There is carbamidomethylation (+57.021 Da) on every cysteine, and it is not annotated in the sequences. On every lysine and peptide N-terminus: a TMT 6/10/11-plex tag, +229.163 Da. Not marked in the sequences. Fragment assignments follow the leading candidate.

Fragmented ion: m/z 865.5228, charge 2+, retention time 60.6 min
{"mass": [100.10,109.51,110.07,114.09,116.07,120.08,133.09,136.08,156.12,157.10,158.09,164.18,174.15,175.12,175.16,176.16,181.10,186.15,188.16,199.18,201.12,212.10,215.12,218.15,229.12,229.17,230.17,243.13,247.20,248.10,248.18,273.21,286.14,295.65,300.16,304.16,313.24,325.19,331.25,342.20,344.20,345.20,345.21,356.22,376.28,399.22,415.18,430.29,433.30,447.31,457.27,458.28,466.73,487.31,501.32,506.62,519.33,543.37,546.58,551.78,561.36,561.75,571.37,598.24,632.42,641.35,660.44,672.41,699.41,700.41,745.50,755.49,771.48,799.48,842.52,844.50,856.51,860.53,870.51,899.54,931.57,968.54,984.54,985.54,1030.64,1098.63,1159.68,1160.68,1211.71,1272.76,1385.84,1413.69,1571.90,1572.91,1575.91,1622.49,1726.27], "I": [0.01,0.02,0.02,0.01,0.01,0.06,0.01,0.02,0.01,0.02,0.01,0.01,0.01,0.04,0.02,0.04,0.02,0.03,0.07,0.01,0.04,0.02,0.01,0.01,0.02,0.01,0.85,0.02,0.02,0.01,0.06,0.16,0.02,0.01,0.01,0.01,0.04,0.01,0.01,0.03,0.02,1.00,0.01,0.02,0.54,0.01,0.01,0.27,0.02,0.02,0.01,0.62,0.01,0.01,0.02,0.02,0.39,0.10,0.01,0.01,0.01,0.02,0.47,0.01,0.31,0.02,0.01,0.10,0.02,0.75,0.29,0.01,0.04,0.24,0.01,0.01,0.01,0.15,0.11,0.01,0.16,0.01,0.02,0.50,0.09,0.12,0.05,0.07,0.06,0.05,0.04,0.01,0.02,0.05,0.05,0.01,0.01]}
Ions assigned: int. EV-CO at 201.12, int. EV at 229.12, whole tag at 230.17, int. LE at 243.13, int. VAD at 286.14, int. EVA at 300.16, int. LEV at 342.20, b1 at 345.20, int. LLE at 356.22, y1 at 376.28, int. VADI at 399.22, int. EVAD at 415.18, a2 at 430.29, b2 at 458.28, y2-H2O at 501.32, y2 at 519.33, a3 at 543.37, b3 at 571.37, y3 at 632.42, a4 at 672.41, b4 at 700.41, y4 at 745.50, a5 at 771.48, b5 at 799.48, y5-H2O at 842.52, y5 at 860.53, b6 at 870.51, y6 at 931.57, b7 at 985.54, y7 at 1030.64, b8 at 1098.63, y8 at 1159.68, y8+i at 1160.68, b9 at 1211.71, y9 at 1272.76, y10 at 1385.84
Best hit: DLLEVADILE[+14.0157]K
Estimated confidence: 90%
Mods: methylation on E10
Monoisotopic mass: 1729.0279 Da
Error: +1.8 ppm
Matched intensity: 85%
Bond coverage: 10 of 10
Protein: GrpE protein homolog 1, mitochondrial (Grpel1, Q99LP6)
Position in protein: 110-120

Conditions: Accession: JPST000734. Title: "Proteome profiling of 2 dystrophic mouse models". This one is from Mus musculus. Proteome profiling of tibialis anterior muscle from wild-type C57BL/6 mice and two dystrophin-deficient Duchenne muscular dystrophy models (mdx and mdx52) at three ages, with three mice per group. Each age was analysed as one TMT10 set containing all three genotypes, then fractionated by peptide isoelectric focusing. The sample: strain: C57BL/6 background; material: tibialis anterior muscle; health: mixed: healthy and Duchenne muscular dystrophy models; time: 80 weeks of age; multiplexed genotypes: wild type, mdx, mdx52 (3 mice each); fraction: IEF fraction 16. For digestion, trypsin was used. Which instrument and fragmentation? Q Exactive and HCD.